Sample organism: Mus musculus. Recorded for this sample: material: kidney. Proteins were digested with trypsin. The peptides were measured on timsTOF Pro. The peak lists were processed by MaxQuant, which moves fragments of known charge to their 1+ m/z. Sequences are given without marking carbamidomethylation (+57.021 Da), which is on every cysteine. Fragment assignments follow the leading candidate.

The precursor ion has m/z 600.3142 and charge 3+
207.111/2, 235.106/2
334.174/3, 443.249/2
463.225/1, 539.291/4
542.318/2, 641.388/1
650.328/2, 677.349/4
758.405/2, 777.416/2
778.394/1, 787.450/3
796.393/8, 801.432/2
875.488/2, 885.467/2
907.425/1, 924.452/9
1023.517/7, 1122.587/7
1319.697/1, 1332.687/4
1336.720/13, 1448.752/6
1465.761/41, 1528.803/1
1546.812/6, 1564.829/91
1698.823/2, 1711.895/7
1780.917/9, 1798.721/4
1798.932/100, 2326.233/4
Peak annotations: 1798.93: p; 1564.83: y(13); 1465.76: y(12); 1336.72: y(11); 924.45: y(8); 796.39: y(7); 1711.90: y(14); 1122.59: y(10); 1023.52: y(9); 1546.81: y(13)-H2O; 539.29: y(5); 677.35: b(5); 334.17: b(3); 875.49: b(7); 207.11: a(2); 443.25: int(VEK(hib)); 542.32: int(VEK(hib)V); 758.41: b(6)-H2O; 650.33: y(6)-NH3; 235.11: b(2); 1319.70: y(11)-NH3; 907.43: y(8)-NH3; 778.39: b(13)++
Matches:
1. SFVEK(hib)VVQEQGTHPK (strong)
Mods: hydroxyisobutyrylation on K5
Molecular formula: C80H127N21O26
Theoretical neutral mass: 1797.9261 Da
Mass error: -3.0 ppm
Matched intensity: 88%
Backbone bonds with an ion: 10 of 14
From protein: Myosin-9 (Myh9, Q8VDD5)
Protein positions: 541-555
Taxon: Mus musculus
Neutral mass: 1797.921 Da
Residues the ladder does not order: E9-Q10, G11-H13, P14-K15